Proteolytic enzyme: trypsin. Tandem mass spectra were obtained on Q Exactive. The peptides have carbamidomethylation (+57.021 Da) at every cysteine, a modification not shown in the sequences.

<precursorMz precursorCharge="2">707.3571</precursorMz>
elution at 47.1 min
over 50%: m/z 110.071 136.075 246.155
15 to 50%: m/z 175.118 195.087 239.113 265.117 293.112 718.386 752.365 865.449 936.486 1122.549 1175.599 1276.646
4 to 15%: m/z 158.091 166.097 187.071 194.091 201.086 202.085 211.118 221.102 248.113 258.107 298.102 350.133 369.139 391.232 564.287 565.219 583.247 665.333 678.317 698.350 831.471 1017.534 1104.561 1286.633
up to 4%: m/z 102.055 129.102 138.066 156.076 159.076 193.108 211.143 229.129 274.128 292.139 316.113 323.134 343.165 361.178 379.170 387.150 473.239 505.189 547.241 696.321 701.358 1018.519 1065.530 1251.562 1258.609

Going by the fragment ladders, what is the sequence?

At charge 2+, a precursor m/z of 707.3571 gives a neutral mass of 1412.700 Da.

y series, read from the C-terminus, beginning at water plus a proton (19.018):
y1 175.118: +156.100 = R
y2 246.155: +71.037 = A
y3 361.178: +115.023 = D
y? 718.386: +357.208 = a stretch of undetermined residues
y? 831.471: +113.085 = L/I
y? 1017.534: +186.063 = a mass that would fit W, or A + D, or E + G
y? 1104.561: +87.027 = S
y? 1175.599: +71.038 = A
y? 1276.646: +101.047 = T
The whole peptide (MH+) lies 137.06 above the last y ion, matching H

We read the b series from the N-terminus, starting from a proton (1.007):
b2 239.113: +238.106 = a mass that would fit H + T
b? 583.247: +344.134 = a stretch of undetermined residues
b? 696.321: +113.074 = L/I

Combined: HTAS<186.063>L<357.208>DAR. These steps give only the mass of each gap. Read L as L or I.

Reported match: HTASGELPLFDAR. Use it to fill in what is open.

186.063 = GE (calculated 186.064)
357.208 = PLF (calculated 357.205)
Its calculated mass is 1412.705 Da, and the precursor gives 1412.700.

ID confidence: secure, 99%
Assigned peaks: immonium E (102.055), immonium H (110.071), y(1)-NH3 (158.091), AS internal (159.076), y(1) (175.118), GE internal (187.071), a(2) (211.118), LP internal (211.143), b(2)-H2O (221.102), y(2)-NH3 (229.129), b(2) (239.113), y(2) (246.155), b(3)-H2O (292.139), y(3)-H2O (343.165), y(3) (361.178), b(4)-H2O (379.170), PLFD internal (473.239), b(6) (583.247), b(7)-H2O (678.317), b(7) (696.321), parent-H2O²⁺ (698.350), y(6)-NH3 (701.358), y(6) (718.386), y(7) (831.471), y(9) (1017.534), y(10) (1104.561), y(11) (1175.599), y(12) (1276.646)
Probably co-isolated: YEGEALSTGFNAR (2+, m/z 707.83): b(2) (293.112), b(3) (350.133), y(5) (564.287), y(6) (665.333), y(7) (752.365), y(8) (865.449), y(9) (936.486), y(10) (1065.530), y(11) (1122.549)